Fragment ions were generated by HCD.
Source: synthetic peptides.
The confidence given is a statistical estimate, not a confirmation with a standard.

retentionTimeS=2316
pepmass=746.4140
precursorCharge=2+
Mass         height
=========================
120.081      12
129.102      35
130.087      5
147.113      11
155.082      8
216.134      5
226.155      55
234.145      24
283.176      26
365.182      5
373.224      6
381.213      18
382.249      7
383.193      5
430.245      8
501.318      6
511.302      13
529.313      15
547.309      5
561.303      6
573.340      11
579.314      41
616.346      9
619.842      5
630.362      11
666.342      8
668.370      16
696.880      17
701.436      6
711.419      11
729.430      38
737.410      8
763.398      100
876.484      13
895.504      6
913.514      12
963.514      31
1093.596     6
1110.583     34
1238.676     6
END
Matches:
1. VGPKFSIPSPTFSK: very high, 99%
Mods: none
Chemical formula: C71H110N16O19
Calculated monoisotopic mass: 1490.8133 Da
Precursor mass error: +0.1 ppm
Intensity explained: 98%
Bonds covered: 12 of 13
Precursor neutral mass: 1490.813 Da
Order not shown by the fragments: P10-T11
Ion assignments: y1 at 147.113 | y2 at 234.145 | y3 at 381.213 | y5 at 579.314 | y6 at 666.342 | y7 at 763.398 | y8 at 876.484 | y9 at 963.514 | y10 at 1110.583 | y11 at 1238.676 | y11^2 at 619.842 | y12^2 at 668.370 | y13^2 at 696.880 | b4 at 382.249 | b5 at 529.313 | b6 at 616.346 | b7 at 729.430 | b9 at 913.514 | y1-NH3 at 130.087 | y2-H2O at 216.134 | y5-H2O at 561.303 | b5-H2O at 511.302 | b7-H2O at 711.419 | b9-H2O at 895.504 | b11-H2O at 1093.596 | b11-H2O^2 at 547.309 | a2 at 129.102 | a3 at 226.155 | a5 at 501.318 | a7 at 701.436 | precursor-H2O^2 at 737.410 | internal GP at 155.082 | internal GPK at 283.176 | internal PKF at 373.224 | internal PSPT at 383.193 | internal GPKF at 430.245 | internal PKFSI at 573.340 | F immonium at 120.081